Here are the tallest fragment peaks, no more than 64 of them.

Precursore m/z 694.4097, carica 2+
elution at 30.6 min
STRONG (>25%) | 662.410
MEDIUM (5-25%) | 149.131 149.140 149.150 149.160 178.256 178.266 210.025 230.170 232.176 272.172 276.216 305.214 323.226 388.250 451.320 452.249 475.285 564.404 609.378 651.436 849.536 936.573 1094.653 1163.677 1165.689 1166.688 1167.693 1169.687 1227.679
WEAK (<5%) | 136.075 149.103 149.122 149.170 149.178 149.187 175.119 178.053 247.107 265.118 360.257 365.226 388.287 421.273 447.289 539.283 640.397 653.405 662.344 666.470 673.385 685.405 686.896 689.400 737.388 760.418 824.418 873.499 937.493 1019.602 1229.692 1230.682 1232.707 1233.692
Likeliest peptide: [TMTpro]-M[Oxidation]SPTSLK[TMTpro], probability 0.99
Modified residues: a TMTpro tag on the N-terminus, oxidation on M1 and a TMTpro tag on K7 | Elemental formula: C48[13C]14H108N10[15N]4O18S | Monoisotopic mass: 1386.8038 Da | Precursor mass error: +0.8 ppm | Intensity explained: 45% | Bonds covered: 5 of 6 | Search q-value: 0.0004 | Species: Mus musculus | Observed mass: 1386.805 Da | Order not shown by the fragments: P3-T4
Marked peaks: 662.410 precursor-CH4SO²⁺, 849.536 y5, 451.320 y1, 305.214 intact tag, 936.573 y6, 651.436 y3, 475.285 b2-CH4SO, 452.249 b1, 564.404 y2, 873.499 b6-CH4SO, 539.283 b2, 760.418 b5-CH4SO, 824.418 b5, 673.385 b4-CH4SO, 937.493 b6, 685.405 precursor-H2O²⁺, 737.388 b4

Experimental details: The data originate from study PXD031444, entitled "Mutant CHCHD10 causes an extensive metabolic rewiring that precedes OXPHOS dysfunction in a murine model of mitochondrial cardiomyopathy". Sample: Mus musculus. Recorded for this sample: material: heart. The proteins underwent trypsin digestion. Mass spectrometer Orbitrap Fusion Lumos, fragmentation HCD.